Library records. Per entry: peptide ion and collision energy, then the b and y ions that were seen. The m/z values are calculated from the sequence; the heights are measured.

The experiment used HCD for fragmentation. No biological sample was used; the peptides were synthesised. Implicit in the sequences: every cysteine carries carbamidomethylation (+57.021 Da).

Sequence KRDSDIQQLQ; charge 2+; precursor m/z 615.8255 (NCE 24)
(971.490 14%) b8
(843.432 18%) b7
(715.373 9%) b6
(602.289 8%) b5
(542.791 100%) b9^2+
(486.249 49%) b8^2+
(422.220 5%) b7^2+
(400.230 4%) b3
(388.219 5%) y3
(260.160 11%) y2
(147.076 19%) y1

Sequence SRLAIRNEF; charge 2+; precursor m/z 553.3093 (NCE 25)
(862.478 31%) y7
(749.394 18%) y6
(678.357 12%) y5
(470.770 100%) b8^2+
(349.227 21%) b6^2+
(244.140 14%) b2
(166.086 25%) y1

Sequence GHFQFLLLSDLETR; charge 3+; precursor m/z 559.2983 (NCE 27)
(1158.594 3%) b10
(956.535 6%) b8
(946.520 20%) y8
(843.451 65%) b7
(833.436 48%) y7
(730.367 52%) b6
(720.352 100%) y6
(633.320 30%) y5
(617.283 30%) b5
(522.287 3%) b9^2+
(518.293 24%) y4
(478.771 4%) b8^2+
(470.215 6%) b4
(422.229 11%) b7^2+
(417.222 6%) y7^2+
(405.209 14%) y3
(365.687 11%) b6^2+
(360.680 3%) y6^2+
(342.156 1%) b3
(309.145 2%) b5^2+
(276.167 11%) y2
(195.088 3%) b2
(175.119 3%) y1

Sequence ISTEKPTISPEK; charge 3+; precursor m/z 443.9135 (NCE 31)
(771.425 77%) y7
(674.372 6%) y6
(608.825 100%) y11^2+
(565.309 30%) y10^2+
(559.309 8%) b5
(460.240 19%) y4
(450.263 13%) y8^2+
(386.216 5%) y7^2+
(373.208 22%) y3
(201.123 21%) b2
(147.113 26%) y1

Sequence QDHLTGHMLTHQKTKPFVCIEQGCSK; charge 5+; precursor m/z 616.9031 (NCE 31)
(1324.602 6%) y11
(981.413 29%) y8
(841.424 8%) y14^2+
(829.408 9%) y21^3+
(821.382 41%) y7
(777.376 10%) y13^2+
(764.715 10%) y19^3+
(754.042 18%) b19^3+
(721.035 11%) y18^3+
(708.298 100%) y6
(700.698 11%) b18^3+
(683.340 4%) y17^3+
(667.676 5%) b17^3+
(662.805 5%) y11^2+
(652.305 5%) b6
(649.657 6%) y16^3+
(636.301 10%) b11^2+
(579.255 65%) y5
(561.285 30%) y14^3+
(540.744 4%) y9^2+
(491.210 9%) y8^2+
(467.223 4%) b12^3+
(460.706 3%) b8^2+
(451.197 66%) y4
(424.536 3%) b11^3+
(411.195 4%) y7^2+
(395.186 11%) b7^2+
(394.175 11%) y3
(381.152 4%) b3
(354.653 3%) y6^2+
(290.131 4%) y5^2+
(244.093 4%) b2
(234.145 23%) y2
(147.113 12%) y1

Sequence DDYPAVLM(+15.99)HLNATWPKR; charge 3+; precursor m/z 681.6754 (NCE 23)
(1269.652 1%) y10
(1122.617 1%) y9
(985.558 1%) y8
(964.496 1%) y16^2+
(906.983 6%) y15^2+
(872.474 2%) y7
(825.451 100%) y14^2+
(776.924 14%) y13^2+
(774.367 1%) b7
(758.431 1%) y6
(741.406 9%) y12^2+
(691.872 14%) y11^2+
(687.394 2%) y5
(661.283 2%) b6
(643.298 1%) b11^2+
(635.330 5%) y10^2+
(586.346 2%) y4
(562.214 2%) b5
(561.812 2%) y9^2+
(491.177 2%) b4
(400.267 3%) y3
(394.124 10%) b3
(231.061 9%) b2
(175.119 2%) y1

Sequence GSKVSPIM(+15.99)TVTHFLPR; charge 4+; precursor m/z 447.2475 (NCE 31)
(970.547 9%) y8
(869.499 18%) y7
(770.431 76%) y6
(669.393 73%) b7
(669.383 73%) y5
(615.837 5%) y10^2+
(559.300 77%) b11^2+
(559.295 77%) y9^2+
(556.309 55%) b6
(532.324 78%) y4
(485.777 42%) y8^2+
(472.255 5%) y12^3+
(459.256 100%) b5
(443.245 6%) y11^3+
(435.253 22%) y7^2+
(385.719 37%) y6^2+
(385.256 30%) y3
(372.224 9%) b4
(335.200 40%) b7^2+
(335.195 40%) y5^2+
(278.658 26%) b6^2+
(272.172 46%) y2
(175.119 32%) y1
(145.061 8%) b2
(137.081 5%) b3^2+

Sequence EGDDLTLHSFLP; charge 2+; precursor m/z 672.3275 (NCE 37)
(1228.584 2%) b11
(1115.500 6%) b10
(1042.557 1%) y9
(968.432 13%) b9
(881.400 10%) b8
(744.341 2%) b7
(631.257 3%) b6
(600.314 1%) y5
(530.209 1%) b5
(417.125 3%) b4
(302.098 1%) b3
(229.155 9%) y2
(187.071 2%) b2
(116.071 100%) y1

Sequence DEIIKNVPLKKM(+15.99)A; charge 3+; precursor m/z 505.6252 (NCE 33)
(1044.623 1%) y9
(1022.588 1%) b9
(916.528 5%) y8
(812.451 7%) b7
(802.486 3%) y7
(713.383 18%) b6
(703.417 38%) y6
(700.421 1%) y12^2+
(639.893 2%) b11^2+
(635.899 13%) y11^2+
(606.364 9%) y5
(599.340 3%) b5
(579.357 23%) y10^2+
(522.815 27%) y9^2+
(493.280 14%) y4
(471.245 10%) b4
(458.768 3%) y8^2+
(406.729 1%) b7^2+
(401.746 1%) y7^2+
(365.185 17%) y3
(358.161 28%) b3
(357.195 2%) b6^2+
(352.212 48%) y6^2+
(303.686 1%) y5^2+
(247.144 1%) y4^2+
(245.077 100%) b2
(237.090 11%) y2

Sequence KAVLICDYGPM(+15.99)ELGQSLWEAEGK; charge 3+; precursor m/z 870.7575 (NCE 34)
(1217.616 29%) y11
(1104.532 81%) y10
(1020.518 67%) b9
(919.452 52%) y8
(832.420 37%) y7
(800.433 30%) b7
(719.336 65%) y6
(533.257 64%) y5
(525.376 61%) b5
(412.292 34%) b4
(404.214 63%) y4
(333.177 39%) y3
(299.208 30%) b3
(204.134 100%) y2
(200.139 30%) b2
(147.113 57%) y1